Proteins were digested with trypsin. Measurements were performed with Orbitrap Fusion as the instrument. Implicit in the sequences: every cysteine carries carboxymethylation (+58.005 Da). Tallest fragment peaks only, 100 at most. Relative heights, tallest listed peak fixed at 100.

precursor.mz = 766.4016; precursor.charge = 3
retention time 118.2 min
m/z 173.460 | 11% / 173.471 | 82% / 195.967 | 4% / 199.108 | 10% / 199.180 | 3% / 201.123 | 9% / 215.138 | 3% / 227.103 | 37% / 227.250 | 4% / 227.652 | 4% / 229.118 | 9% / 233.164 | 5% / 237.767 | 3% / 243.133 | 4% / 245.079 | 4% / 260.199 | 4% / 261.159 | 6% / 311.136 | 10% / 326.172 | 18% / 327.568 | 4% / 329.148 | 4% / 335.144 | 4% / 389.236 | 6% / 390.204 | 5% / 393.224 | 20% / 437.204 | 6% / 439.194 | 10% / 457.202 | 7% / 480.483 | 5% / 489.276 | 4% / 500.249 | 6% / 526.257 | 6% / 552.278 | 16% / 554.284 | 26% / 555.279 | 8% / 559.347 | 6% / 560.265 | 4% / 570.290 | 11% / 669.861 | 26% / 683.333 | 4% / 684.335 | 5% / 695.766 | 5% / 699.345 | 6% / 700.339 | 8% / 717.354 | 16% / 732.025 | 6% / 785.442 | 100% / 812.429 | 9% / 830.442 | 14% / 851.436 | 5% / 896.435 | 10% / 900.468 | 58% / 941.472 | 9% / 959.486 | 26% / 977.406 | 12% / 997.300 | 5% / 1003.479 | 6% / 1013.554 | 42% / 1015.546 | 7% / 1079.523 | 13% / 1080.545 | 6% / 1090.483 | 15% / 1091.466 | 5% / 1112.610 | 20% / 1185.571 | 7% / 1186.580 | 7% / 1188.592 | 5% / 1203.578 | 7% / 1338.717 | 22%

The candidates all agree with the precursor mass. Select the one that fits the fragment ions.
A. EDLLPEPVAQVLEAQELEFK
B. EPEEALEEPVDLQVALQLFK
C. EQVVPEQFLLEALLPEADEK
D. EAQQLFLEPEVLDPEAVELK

Answer: D

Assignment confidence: almost certain
Labelled peaks: int. EP-CO 199.11, int. EV-CO 201.12, int. LE-CO 215.14, int. EP 227.10, int. EV 229.12, int. LF-CO 233.16, int. LE 243.13, y2 260.20, int. LF 261.16, b3-H2O 311.14, int. PEV 326.17, b3 329.15, y3 389.24, int. FLE 390.20, y7++ 393.22, b4-H2O 439.19, b4 457.20, b5-H2O 552.28, int. PEVLD 554.28, y5 559.35, b5 570.29, y12++ 669.86, b6-H2O 699.35, b6 717.35, y7 785.44, b7-H2O 812.43, b7 830.44, y8 900.47, b8-H2O 941.47, b8 959.49, y9 1013.55, y10 1112.61, b10 1185.57, b10 isotope 1186.58, y12 1338.72